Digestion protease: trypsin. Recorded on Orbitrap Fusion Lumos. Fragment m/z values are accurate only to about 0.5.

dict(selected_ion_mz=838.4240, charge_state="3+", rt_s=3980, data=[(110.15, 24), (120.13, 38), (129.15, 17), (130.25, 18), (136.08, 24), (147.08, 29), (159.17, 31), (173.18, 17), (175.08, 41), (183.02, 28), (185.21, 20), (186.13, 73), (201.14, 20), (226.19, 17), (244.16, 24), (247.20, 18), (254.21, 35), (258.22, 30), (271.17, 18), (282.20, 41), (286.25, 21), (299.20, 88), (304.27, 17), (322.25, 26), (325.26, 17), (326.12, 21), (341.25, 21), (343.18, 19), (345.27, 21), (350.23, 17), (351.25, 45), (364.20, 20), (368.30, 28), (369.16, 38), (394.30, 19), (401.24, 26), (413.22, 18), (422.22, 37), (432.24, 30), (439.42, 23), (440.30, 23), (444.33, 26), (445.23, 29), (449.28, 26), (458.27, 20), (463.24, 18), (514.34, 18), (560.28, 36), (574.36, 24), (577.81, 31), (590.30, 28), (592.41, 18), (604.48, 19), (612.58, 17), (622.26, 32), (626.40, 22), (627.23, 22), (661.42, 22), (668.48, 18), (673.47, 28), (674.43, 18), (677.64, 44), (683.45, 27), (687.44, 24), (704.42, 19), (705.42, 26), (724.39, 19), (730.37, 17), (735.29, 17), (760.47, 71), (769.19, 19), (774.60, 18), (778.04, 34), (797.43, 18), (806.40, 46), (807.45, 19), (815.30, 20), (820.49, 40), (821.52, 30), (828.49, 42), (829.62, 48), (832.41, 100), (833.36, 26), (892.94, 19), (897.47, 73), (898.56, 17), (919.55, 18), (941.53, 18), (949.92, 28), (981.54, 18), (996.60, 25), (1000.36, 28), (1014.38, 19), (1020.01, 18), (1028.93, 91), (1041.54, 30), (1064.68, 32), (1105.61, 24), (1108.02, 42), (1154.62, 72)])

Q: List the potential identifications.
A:
1) QGISAGTNETSLTVGTVHSLQGAER (secure, 99%)

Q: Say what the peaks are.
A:
- 175.08: y1
- 304.27: y2
- 432.24: y4
- 560.28: y5
- 673.47: y6
- 760.47: y7
- 897.47: y8
- 449.28: y8^2+
- 996.60: y9
- 1154.62: y11
- 577.81: y11^2+
- 677.64: y13^2+
- 778.04: y15^2+
- 828.49: y16^2+
- 892.94: y17^2+
- 949.92: y18^2+
- 1028.93: y20^2+
- 1064.68: y21^2+
- 1108.02: y22^2+
- 186.13: b2
- 299.20: b3
- 514.34: b6
- 1041.54: b21^2+
- 1105.61: b23^2+
- 282.20: b3-NH3
- 369.16: b4-NH3
- 271.17: a3
- 832.41: precursor-H2O^3+
- 110.15: imm H
- 898.56: y8 13C

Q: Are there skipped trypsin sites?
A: None were missed.

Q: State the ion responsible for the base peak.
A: Identity of m/z 832.41: precursor-H2O^3+ - the whole peptide after loss of water.

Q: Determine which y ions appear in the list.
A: y1, y2, y4, y5, y6, y7, y8, y9, y11, y13, y15, y16, y17, y18, y20, y21 and y22.

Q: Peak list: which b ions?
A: b2, b3, b6, b21 and b23.